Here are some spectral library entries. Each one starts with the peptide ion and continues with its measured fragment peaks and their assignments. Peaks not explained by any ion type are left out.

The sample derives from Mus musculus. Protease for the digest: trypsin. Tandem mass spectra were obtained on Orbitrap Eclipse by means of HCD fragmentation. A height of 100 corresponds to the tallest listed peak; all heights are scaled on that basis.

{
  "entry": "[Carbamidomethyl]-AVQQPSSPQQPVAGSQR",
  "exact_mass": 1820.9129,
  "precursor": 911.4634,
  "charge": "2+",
  "data": [[129.066, 10, "b1"], [143.118, 17, "internal-VA-CO"], [171.113, 13, "internal-VA"], [175.119, 7, "y1"], [200.139, 59, "a2"], [226.119, 18, "internal-QP"], [228.134, 34, "b2"], [257.125, 49, "internal-QQ"], [354.177, 25, "internal-QQP"], [356.194, 24, "b3"], [447.232, 16, "y4"], [484.253, 9, "b4"], [518.269, 14, "y5"], [625.292, 9, "internal-PSSPQQ"], [714.391, 48, "y7"], [724.868, 9, "y14-H2O++"], [842.450, 10, "y8"], [1067.560, 53, "y10"], [1154.597, 11, "y11"], [1241.617, 8, "y12"], [1338.674, 100, "y13"], [1466.733, 8, "y14"]]
}
Posterior probability: 85%